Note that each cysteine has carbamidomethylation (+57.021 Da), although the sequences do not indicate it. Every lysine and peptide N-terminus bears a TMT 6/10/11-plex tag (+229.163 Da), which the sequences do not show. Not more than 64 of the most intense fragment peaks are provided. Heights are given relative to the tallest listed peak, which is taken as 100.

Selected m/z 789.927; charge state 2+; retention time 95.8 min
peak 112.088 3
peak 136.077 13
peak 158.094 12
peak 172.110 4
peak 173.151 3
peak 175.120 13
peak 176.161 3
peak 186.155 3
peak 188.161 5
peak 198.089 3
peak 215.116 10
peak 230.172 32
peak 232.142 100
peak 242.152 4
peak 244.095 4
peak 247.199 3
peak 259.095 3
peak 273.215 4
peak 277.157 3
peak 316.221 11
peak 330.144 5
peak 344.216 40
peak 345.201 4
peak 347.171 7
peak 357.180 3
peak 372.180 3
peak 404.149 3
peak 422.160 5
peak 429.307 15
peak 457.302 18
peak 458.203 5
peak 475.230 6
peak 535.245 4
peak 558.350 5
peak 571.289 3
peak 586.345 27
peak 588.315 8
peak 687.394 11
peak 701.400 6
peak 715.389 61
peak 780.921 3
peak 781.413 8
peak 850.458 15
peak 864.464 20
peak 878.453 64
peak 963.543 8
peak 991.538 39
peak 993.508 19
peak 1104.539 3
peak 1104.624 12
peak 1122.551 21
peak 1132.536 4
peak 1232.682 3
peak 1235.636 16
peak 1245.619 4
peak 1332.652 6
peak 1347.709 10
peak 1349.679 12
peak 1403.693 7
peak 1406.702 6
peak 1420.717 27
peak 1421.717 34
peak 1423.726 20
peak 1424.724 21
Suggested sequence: NIEEYLLQDGR
Probability correct: 0.99
Next best: n/a
Modified residues: only the fixed ones
Matched intensity: 80%
Backbone bonds with an ion: 10 of 10
Protein's organism: Desulfitobacterium hafniense
Neutral mass: 1577.839 Da
Annotated peaks: y1 (175.120) | y2 (232.142) | y3 (347.171) | y4 (475.230) | y5 (588.315) | y6 (701.400) | y7 (864.464) | y8 (993.508) | y9 (1122.551) | y10 (1235.636) | b1 (344.216) | b2 (457.302) | b3 (586.345) | b4 (715.389) | b5 (878.453) | b6 (991.538) | b7 (1104.624) | b8 (1232.682) | b9 (1347.709) | y1-NH3 (158.094) | y2-NH3 (215.116) | y3-NH3 (330.144) | y4-NH3 (458.203) | y5-NH3 (571.289) | y9-H2O (1104.539) | a1 (316.221) | a2 (429.307) | a3 (558.350) | a4 (687.394) | a5 (850.458) | a6 (963.543) | parent-H2O 2+ (780.921) | parent-NH3 2+ (781.413) | internal LQ (242.152) | internal QD (244.095) | internal EE (259.095) | internal YL (277.157) | internal LQD (357.180) | internal IEE (372.180) | internal EEY-H2O (404.149) | internal EEY (422.160) | internal IEEY (535.245) | imm(R-NH3) (112.088) | imm(Y) (136.077) | cleaved tag (230.172)

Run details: Sample origin: Desulfitobacterium hafniense DCB-2. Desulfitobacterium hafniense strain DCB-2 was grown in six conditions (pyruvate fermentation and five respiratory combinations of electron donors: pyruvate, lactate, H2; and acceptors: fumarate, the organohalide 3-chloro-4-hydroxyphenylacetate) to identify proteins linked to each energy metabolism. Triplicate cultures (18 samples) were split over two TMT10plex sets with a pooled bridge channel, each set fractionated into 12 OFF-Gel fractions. Conditions of this sample: strain: DCB-2; material: cells; extract: OFF-Gel peptide fraction; fraction: 01. Enzymatic digestion was performed using trypsin. Run on Orbitrap Fusion Lumos, fragmented with HCD.